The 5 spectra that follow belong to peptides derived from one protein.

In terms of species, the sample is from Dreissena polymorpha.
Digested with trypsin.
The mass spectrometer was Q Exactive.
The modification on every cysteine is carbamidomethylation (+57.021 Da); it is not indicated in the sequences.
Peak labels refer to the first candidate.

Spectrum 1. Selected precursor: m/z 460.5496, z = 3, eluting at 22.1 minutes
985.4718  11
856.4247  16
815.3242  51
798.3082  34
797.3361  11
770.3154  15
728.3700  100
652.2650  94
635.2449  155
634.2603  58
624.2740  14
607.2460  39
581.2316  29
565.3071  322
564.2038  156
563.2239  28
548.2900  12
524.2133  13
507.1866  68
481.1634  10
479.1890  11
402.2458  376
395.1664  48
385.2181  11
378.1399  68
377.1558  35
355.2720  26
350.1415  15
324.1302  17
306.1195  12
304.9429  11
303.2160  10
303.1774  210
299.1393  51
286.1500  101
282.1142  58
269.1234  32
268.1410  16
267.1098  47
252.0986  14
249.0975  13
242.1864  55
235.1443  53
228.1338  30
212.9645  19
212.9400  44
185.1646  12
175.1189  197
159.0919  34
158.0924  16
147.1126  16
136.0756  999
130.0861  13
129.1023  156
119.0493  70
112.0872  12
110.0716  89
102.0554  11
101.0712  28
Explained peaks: 175.1189 = y1, 303.1774 = y2, 402.2458 = y3, 565.3071 = y4, 728.3700 = y5, 856.4247 = y7, 985.4718 = y8, 395.1664 = b3, 524.2133 = b4, 581.2316 = b5, 652.2650 = b6, 815.3242 = b7, 158.0924 = y1-NH3, 286.1500 = y2-NH3, 385.2181 = y3-NH3, 377.1558 = b3-H2O, 378.1399 = b3-NH3, 507.1866 = b4-NH3, 563.2239 = b5-H2O, 564.2038 = b5-NH3, 282.1142 = b5-H2O++, 634.2603 = b6-H2O, 635.2449 = b6-NH3, 798.3082 = b7-NH3, 101.0712 = a1, 624.2740 = a6, 228.1338 = int VQ, 249.0975 = int EH-H2O, 267.1098 = int EH, 306.1195 = int HEG-H2O, 324.1302 = int HEG, 102.0554 = imm(E), 110.0716 = imm(H), 112.0872 = imm(R-NH3), 136.0756 = imm(Y)
Plausible peptides:
1. QEHEGAYYVQR (0.99)

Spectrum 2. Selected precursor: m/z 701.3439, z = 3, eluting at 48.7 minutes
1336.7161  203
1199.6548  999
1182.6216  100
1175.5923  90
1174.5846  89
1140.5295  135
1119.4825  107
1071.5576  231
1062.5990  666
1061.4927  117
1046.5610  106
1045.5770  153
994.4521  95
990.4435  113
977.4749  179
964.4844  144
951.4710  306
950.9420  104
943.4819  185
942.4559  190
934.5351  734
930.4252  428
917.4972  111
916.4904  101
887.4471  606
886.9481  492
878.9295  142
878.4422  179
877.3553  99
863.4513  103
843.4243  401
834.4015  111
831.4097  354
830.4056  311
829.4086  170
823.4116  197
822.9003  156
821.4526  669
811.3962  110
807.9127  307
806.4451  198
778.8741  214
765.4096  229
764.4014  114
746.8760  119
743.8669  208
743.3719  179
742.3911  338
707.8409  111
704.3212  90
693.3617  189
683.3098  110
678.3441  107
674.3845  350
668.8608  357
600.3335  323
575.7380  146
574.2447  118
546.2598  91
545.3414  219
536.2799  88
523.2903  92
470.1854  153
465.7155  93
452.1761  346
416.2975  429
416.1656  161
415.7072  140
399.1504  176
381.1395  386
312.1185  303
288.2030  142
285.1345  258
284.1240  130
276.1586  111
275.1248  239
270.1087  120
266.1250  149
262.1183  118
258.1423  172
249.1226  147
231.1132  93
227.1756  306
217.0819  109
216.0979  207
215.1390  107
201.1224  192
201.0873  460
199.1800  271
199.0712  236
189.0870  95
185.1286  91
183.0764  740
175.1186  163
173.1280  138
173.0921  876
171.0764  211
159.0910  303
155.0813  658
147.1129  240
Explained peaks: 147.1129 = y1, 416.2975 = y3, 545.3414 = y4, 674.3845 = y5, 821.4526 = y6, 934.5351 = y7, 1062.5990 = y8, 1199.6548 = y9, 600.3335 = y9++, 1336.7161 = y10, 668.8608 = y10++, 742.3911 = y11++, 807.9127 = y12++, 843.4243 = y13++, 886.9481 = y14++, 951.4710 = y15++, 201.0873 = b2, 1045.5770 = y8-NH3, 523.2903 = y8-NH3++, 1182.6216 = y9-NH3, 878.4422 = y14-NH3++, 942.4559 = y15-H2O++, 183.0764 = b2-H2O, 312.1185 = b3-H2O, 399.1504 = b4-H2O, 470.1854 = b5-H2O, 575.7380 = b10-H2O++, 173.0921 = a2, 189.0870 = int ES-CO, 199.0712 = int ES-H2O, 217.0819 = int ES, 266.1250 = int HQ, 275.1248 = int HH, 285.1345 = int FH, 887.4471 = y14++ M+1
Plausible peptides:
1. EAESAMFHHQLFEELRK (0.99)

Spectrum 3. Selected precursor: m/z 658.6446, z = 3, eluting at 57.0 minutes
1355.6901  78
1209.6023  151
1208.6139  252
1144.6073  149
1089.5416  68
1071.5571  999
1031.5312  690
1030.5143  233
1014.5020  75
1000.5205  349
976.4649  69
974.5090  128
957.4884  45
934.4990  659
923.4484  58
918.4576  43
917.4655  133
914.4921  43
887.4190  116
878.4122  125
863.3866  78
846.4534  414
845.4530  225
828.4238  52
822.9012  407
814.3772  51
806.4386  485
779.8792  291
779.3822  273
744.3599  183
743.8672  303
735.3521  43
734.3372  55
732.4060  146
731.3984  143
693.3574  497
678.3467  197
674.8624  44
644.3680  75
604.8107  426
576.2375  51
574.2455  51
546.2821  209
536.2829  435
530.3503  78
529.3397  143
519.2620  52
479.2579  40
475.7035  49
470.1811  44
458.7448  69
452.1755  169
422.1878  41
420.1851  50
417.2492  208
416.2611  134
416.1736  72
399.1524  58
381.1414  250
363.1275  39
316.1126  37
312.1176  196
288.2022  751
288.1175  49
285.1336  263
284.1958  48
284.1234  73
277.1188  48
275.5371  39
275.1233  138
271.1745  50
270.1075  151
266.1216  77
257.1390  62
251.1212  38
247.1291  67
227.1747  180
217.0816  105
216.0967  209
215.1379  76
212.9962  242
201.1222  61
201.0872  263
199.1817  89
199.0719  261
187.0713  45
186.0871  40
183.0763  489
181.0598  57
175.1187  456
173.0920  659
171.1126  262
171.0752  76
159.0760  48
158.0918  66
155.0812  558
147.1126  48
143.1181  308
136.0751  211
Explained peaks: 175.1187 = y1, 288.2022 = y2, 417.2492 = y3, 546.2821 = y4, 693.3574 = y5, 806.4386 = y6, 934.4990 = y7, 1071.5571 = y8, 536.2829 = y8++, 1208.6139 = y9, 604.8107 = y9++, 1355.6901 = y10, 678.3467 = y10++, 743.8672 = y11++, 779.3822 = y12++, 822.9012 = y13++, 887.4190 = y14++, 201.0872 = b2, 158.0918 = y1-NH3, 271.1745 = y2-NH3, 917.4655 = y7-NH3, 458.7448 = y7-H2O++, 735.3521 = y11-NH3++, 814.3772 = y13-NH3++, 878.4122 = y14-H2O++, 183.0763 = b2-H2O, 312.1176 = b3-H2O, 399.1524 = b4-H2O, 576.2375 = b10-NH3++, 173.0920 = a2, 159.0760 = int SA, 199.0719 = int ES-H2O, 217.0816 = int ES, 247.1291 = int HH-CO, 257.1390 = int FH-CO, 270.1075 = int AES-H2O, 275.1233 = int HH, 277.1188 = int FE, 285.1336 = int FH, 288.1175 = int AES, 416.1736 = int MFH, 779.8792 = y12++ M+1
Plausible peptides:
1. EAESAMFHHQLFEELR (0.99)

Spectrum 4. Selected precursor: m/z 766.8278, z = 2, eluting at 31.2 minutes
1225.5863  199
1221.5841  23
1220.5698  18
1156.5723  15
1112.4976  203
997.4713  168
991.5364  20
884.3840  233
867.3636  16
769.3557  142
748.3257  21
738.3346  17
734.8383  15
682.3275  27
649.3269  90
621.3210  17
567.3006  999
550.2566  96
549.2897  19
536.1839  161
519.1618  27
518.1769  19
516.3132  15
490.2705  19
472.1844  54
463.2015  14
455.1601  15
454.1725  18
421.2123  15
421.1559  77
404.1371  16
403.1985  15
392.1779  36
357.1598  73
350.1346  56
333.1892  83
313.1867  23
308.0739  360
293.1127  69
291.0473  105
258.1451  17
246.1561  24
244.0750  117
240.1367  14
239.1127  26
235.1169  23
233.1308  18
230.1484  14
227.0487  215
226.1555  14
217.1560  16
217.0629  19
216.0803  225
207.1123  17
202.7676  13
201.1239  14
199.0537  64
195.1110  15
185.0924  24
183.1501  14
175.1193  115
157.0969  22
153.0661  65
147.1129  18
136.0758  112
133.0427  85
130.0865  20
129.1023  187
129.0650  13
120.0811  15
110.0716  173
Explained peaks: 175.1193 = y1, 246.1561 = y2, 333.1892 = y3, 567.3006 = y5, 682.3275 = y6, 769.3557 = y7, 884.3840 = y8, 997.4713 = y9, 1112.4976 = y10, 1225.5863 = y11, 308.0739 = b2, 421.1559 = b3, 536.1839 = b4, 549.2897 = y5-H2O, 867.3636 = y8-NH3, 244.0750 = b2-CH4SO, 357.1598 = b3-CH4SO, 472.1844 = b4-CH4SO, 518.1769 = b4-H2O, 133.0427 = a1, 235.1169 = int PH, 110.0716 = imm(H)
Plausible peptides:
1. CM[Oxidation]LDIDSDPHSAR (0.99)

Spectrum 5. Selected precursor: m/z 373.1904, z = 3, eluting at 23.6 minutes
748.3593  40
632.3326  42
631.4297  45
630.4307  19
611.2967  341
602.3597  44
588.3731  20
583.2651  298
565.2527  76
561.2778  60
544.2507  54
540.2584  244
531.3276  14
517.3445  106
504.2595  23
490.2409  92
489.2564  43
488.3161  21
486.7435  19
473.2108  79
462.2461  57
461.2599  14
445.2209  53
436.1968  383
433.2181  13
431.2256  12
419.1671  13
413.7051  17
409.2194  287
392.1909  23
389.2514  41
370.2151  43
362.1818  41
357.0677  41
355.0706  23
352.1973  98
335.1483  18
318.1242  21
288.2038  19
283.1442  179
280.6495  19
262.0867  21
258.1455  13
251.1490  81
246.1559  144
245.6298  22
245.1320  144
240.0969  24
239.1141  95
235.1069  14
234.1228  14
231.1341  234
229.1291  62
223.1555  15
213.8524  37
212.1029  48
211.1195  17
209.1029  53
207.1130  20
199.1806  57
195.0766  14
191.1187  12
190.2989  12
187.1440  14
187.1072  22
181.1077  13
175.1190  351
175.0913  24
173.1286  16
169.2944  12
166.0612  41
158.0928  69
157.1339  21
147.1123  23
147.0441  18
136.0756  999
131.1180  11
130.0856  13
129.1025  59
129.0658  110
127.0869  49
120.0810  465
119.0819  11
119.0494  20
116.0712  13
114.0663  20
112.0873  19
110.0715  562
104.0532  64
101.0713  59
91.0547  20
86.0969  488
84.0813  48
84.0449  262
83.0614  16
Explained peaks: 175.1190 = y1, 246.1559 = y2, 409.2194 = y3, 540.2584 = y4, 611.2967 = y5, 748.3593 = y6, 431.2256 = y7++, 158.0928 = y1-NH3, 392.1909 = y3-NH3, 486.7435 = y8-NH3++, 239.1141 = b2-H2O, 240.0969 = b2-NH3, 352.1973 = b3-H2O, 489.2564 = b4-H2O, 490.2409 = b4-NH3, 245.1320 = b4-H2O++, 561.2778 = b5-NH3, 280.6495 = b5-H2O++, 101.0713 = a1, 229.1291 = a2, 181.1077 = int HA-CO, 207.1130 = int YA-CO, 209.1029 = int HA, 223.1555 = int LH-CO, 235.1069 = int YA, 251.1490 = int LH, 84.0449 = imm(Q-NH3), 86.0969 = imm(L/I), 104.0532 = imm(M), 110.0715 = imm(H), 112.0873 = imm(R-NH3), 136.0756 = imm(Y)
Plausible peptides:
1. QQLHAMYAR (0.99)

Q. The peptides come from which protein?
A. Pyruvate kinase (DPMN_181123, A0A9D4I507).

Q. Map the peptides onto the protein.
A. QEHEGAYYVQR (61-71), QQLHAMYAR (72-80), CMLDIDSDPHSAR (87-99), EAESAMFHHQLFEELR (436-451), EAESAMFHHQLFEELRK (436-452).

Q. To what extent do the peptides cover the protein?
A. A total of 50 of 630 residues (8%).